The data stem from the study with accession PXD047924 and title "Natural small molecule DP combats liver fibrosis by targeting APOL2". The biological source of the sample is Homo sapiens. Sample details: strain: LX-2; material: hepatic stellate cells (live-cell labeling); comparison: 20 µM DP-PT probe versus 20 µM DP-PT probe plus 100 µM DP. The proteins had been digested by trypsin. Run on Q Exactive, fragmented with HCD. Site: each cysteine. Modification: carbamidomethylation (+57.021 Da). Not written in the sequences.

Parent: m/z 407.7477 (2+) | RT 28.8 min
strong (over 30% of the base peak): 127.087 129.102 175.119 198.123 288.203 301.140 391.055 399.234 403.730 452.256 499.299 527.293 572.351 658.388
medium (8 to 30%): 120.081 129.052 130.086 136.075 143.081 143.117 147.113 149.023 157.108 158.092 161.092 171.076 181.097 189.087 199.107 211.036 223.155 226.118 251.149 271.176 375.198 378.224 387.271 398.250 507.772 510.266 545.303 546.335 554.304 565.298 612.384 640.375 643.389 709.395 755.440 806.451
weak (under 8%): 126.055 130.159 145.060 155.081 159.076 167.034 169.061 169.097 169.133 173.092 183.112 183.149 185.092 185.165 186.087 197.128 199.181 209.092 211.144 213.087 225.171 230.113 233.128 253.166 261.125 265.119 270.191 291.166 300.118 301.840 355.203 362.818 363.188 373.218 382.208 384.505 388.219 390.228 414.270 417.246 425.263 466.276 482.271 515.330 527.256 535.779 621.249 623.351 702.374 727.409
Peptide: RLGAELR
Chance of being right: 0.95
PTMs: none
Calculated monoisotopic mass: 813.4821 Da
Mass error: -1.5 ppm
Intensity explained: 36%
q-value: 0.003
From protein: Poliovirus receptor (PVR, P15151)
Protein positions: 98-104
Organism: Homo sapiens
Measured neutral mass: 813.481 Da
Termini: one end was not made by the enzyme
Residues whose order the peaks leave open: G3-A4
Assignments:
157.108  y1-H2O
158.092  y1-NH3
175.119  y1
253.166  b2-NH3
270.191  b2
271.176  y2-NH3
288.203  y2
398.250  b4
399.234  p-NH3++
417.246  y3
499.299  a5
510.266  b5-NH3
527.293  b5
545.303  y5
612.384  a6
623.351  b6-NH3
640.375  b6
658.388  y6